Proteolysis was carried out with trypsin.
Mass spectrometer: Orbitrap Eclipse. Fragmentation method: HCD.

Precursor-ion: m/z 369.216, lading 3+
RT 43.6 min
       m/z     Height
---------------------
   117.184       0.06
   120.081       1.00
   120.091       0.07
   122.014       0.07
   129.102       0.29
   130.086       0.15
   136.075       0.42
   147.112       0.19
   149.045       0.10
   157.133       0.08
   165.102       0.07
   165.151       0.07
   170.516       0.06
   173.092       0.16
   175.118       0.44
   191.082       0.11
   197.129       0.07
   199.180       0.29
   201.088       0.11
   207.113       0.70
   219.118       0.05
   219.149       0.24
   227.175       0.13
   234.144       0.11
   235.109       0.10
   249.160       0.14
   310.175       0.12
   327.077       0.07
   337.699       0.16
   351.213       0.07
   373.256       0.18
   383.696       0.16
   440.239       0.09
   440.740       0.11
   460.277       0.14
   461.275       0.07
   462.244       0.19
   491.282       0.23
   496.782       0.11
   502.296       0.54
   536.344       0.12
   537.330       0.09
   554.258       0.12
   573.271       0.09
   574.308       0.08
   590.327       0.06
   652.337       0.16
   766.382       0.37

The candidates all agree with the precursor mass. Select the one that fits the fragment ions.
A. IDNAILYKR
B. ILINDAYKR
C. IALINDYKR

B, peptide ILINDAYKR. Ion matches (b and y): 2 for A, 7 for B and 2 for C.

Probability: 99%
What each peak is:
136.075  Imm-Y
175.118  y1
199.180  a2
227.175  b2
383.696  y6(2+)
440.239  y7(2+)
496.782  y8(2+)
652.337  y5
766.382  y6